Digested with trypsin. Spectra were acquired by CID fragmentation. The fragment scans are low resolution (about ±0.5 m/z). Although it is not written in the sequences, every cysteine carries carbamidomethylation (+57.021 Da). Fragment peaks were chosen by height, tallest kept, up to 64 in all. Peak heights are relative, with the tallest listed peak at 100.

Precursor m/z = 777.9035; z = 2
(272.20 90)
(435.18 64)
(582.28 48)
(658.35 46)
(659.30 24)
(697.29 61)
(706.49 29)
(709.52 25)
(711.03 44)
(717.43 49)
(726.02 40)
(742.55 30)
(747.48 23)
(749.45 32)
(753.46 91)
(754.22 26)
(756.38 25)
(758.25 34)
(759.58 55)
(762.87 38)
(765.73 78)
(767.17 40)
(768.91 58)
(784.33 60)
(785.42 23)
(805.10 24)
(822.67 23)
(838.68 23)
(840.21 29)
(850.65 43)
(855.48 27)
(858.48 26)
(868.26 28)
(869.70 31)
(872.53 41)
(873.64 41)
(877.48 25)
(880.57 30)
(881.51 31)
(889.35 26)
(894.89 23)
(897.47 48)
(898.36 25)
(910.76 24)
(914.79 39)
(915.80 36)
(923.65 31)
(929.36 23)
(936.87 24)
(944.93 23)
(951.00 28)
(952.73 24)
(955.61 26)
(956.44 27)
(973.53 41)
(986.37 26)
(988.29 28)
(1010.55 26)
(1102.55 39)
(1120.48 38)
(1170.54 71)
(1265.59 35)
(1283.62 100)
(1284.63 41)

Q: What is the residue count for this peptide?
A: Length: 13 residues.

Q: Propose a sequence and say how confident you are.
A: ATLVCLISDFYPR
How sure: 0.99

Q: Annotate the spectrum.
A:
b11	1283.62
b7-H2O	753.46
y2	272.20
y9	1170.54
y3	435.18
y5	697.29
y6	784.33
parent-H2O 2+	768.91
y7	897.47
y4	582.28
b6	658.35
b11 13C	1284.63
b9	973.53
b10-H2O	1102.55
b10	1120.48
b11-H2O	1265.59
y12 2+	742.55
b8	858.48
y8	1010.55
y7 13C	898.36
b6 13C	659.30
y6 13C	785.42

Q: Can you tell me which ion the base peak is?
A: You are looking at b11 at m/z 1283.62, which corresponds to the first 11 residues (ATLVCLISDFY), charge 1+.